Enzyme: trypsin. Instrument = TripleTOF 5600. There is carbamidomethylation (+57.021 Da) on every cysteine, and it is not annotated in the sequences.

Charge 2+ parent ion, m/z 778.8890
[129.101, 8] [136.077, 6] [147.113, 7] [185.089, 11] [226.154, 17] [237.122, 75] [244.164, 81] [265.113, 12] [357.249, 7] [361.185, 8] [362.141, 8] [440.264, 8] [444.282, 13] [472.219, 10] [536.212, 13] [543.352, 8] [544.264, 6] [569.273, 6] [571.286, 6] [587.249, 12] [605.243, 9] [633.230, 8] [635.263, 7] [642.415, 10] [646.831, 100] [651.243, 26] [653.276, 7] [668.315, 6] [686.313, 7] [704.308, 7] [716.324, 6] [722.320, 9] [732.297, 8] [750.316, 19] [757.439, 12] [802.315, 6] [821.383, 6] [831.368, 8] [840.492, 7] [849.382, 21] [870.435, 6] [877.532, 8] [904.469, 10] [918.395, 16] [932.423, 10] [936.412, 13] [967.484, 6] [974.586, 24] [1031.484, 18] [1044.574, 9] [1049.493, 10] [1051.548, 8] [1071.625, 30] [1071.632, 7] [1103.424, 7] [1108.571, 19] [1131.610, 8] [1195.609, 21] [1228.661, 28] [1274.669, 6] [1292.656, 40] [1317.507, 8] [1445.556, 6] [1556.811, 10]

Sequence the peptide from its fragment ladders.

The precursor has m/z 778.8890 and charge 2+, which gives a neutral mass of 1555.763 Da.

y ladder as read from the C-terminus, with water plus a proton (19.018) as the base:
y1 147.113: +128.095 = K
y2 244.164: +97.051 = P
y3 357.249: +113.085 = L/I
y4 444.282: +87.033 = S
y5 543.352: +99.070 = V
y6 642.415: +99.063 = V
y7 757.439: +115.024 = D
y8 904.469: +147.030 = M(+15.99)
y9 1051.548: +147.079 = F
y10 1108.571: +57.023 = G
y11 1195.609: +87.038 = S
y12 1292.656: +97.047 = P
Delta mass, final y ion to intact peptide (MH+): 264.11 = a gap that may be T + Y (this step gives no order)

That gives [264.11]PSGFM(ox)DVVSLPK; these steps do not settle the rest. Any L could be I.

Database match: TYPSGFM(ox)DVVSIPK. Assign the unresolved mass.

264.11: TY, 264.111 by calculation
Whole peptide: calculated 1555.759 Da, measured 1555.763.

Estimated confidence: confident
Fragment matches: [(147.113, "y1"), (244.164, "y2"), (357.249, "y3"), (444.282, "y4"), (543.352, "y5"), (642.415, "y6"), (757.439, "y7"), (904.469, "y8"), (1051.548, "y9"), (1108.571, "y10"), (1195.609, "y11"), (1292.656, "y12"), (646.831, "y12++"), (265.113, "b2"), (129.101, "y1-H2O"), (226.154, "y2-H2O"), (1044.574, "y10-CH4SO"), (1131.610, "y11-CH4SO"), (1228.661, "y12-CH4SO"), (1274.669, "y12-H2O"), (1049.493, "b10-CH4SO"), (237.122, "a2"), (651.243, "int PSGFM(ox)D"), (136.077, "imm. Y")]